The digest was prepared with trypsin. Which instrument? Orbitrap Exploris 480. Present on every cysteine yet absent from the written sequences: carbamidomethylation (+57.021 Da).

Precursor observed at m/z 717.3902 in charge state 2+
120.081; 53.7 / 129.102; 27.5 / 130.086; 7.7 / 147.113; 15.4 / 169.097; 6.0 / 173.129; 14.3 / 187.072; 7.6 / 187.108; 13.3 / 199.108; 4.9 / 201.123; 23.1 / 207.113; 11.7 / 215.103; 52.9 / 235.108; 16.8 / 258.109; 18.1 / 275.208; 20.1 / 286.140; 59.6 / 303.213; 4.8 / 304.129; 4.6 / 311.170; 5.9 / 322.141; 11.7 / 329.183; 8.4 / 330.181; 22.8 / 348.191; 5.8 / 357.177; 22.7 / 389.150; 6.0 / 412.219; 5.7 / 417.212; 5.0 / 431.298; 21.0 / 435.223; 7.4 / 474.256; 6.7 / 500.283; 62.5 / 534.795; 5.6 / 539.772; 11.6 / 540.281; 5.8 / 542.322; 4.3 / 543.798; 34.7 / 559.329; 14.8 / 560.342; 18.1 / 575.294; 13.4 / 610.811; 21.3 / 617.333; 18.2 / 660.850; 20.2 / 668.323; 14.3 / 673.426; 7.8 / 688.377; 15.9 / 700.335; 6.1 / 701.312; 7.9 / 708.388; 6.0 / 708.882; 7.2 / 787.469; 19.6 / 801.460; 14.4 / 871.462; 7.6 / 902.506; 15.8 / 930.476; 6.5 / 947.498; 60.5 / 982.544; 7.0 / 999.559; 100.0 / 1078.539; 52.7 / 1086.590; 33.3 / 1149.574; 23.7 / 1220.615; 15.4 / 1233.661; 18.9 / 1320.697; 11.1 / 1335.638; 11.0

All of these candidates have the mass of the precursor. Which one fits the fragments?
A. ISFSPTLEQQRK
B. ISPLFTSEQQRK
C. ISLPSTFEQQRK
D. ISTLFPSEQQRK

A. b and y ion matches: 17 for A, 9 for B, 9 for C and 9 for D.

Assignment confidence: 99%
Fragment matches:
147.113 → y1
303.213 → y2
559.329 → y4
688.377 → y5
801.460 → y6
902.506 → y7
999.559 → y8
500.283 → y8++
1086.590 → y9
543.798 → y9++
1233.661 → y10
617.333 → y10++
1320.697 → y11
660.850 → y11++
201.123 → b2
348.191 → b3
435.223 → b4
129.102 → y1-H2O
130.086 → y1-NH3
534.795 → y9-H2O++
330.181 → b3-H2O
417.212 → b4-H2O
173.129 → a2
708.388 → prec-H2O++
708.882 → prec-NH3++
199.108 → int. PT
207.113 → int. SF-CO
235.108 → int. SF
258.109 → int. EQ
286.140 → int. SPT
304.129 → int. SFS-H2O
322.141 → int. SFS
120.081 → F immonium